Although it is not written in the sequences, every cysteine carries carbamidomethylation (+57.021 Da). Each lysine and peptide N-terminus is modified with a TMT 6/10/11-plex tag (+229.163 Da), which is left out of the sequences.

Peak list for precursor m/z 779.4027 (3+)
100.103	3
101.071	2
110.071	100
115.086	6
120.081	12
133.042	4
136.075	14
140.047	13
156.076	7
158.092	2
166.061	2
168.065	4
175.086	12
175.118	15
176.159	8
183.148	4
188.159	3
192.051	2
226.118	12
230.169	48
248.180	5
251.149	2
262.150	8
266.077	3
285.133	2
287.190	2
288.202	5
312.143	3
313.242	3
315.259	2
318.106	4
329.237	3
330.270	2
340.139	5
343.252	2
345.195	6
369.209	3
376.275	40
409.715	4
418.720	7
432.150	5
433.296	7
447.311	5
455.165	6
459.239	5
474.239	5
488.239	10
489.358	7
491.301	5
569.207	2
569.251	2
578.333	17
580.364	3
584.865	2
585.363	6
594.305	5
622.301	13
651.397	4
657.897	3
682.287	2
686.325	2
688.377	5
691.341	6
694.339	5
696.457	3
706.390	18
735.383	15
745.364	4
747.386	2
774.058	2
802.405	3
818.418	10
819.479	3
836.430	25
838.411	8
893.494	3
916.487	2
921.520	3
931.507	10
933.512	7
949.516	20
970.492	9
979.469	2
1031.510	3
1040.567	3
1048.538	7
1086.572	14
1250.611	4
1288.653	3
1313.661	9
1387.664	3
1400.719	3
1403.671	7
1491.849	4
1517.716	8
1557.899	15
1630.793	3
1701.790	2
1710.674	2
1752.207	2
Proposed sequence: DNYITIHW(ox)DNIQSDK [good, 90%]
Monoisotopic mass: 2335.1850 Da; Mass error: +0.5 ppm; Neutral mass: 2335.186 Da; Order taken from the database: none
Assignments: 101.071 -> immonium Q, 110.071 -> immonium H, 136.075 -> immonium Y, 230.169 -> cleaved tag, 251.149 -> internal-IH, 312.143 -> internal-HW(ox)-CO, 318.106 -> internal-W(ox)D, 340.139 -> internal-HW(ox), 345.195 -> b1, 376.275 -> y1, 432.150 -> internal-W(ox)DN, 455.165 -> internal-HW(ox)D, 459.239 -> b2, 491.301 -> y2, 569.207 -> internal-HW(ox)DN, 578.333 -> y3, 594.305 -> a3, 622.301 -> b3, 688.377 -> y4-H2O, 694.339 -> y9^2, 706.390 -> y4, 735.383 -> b4, 818.418 -> b5-H2O, 819.479 -> y5, 836.430 -> b5, 916.487 -> y6-NH3, 921.520 -> a6, 931.507 -> b6-H2O, 933.512 -> y6, 949.516 -> b6, 1031.510 -> y7-NH3, 1048.538 -> y7, 1086.572 -> b7, 1250.611 -> y8, 1288.653 -> b8, 1387.664 -> y9, 1403.671 -> b9, 1517.716 -> b10, 1630.793 -> b11

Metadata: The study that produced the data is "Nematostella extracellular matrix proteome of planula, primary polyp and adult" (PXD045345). The sample was prepared from Nematostella vectensis. Sample conditions: material: decellularized mesoglea (extracellular matrix). Digestion: trypsin. Data acquired on Q Exactive.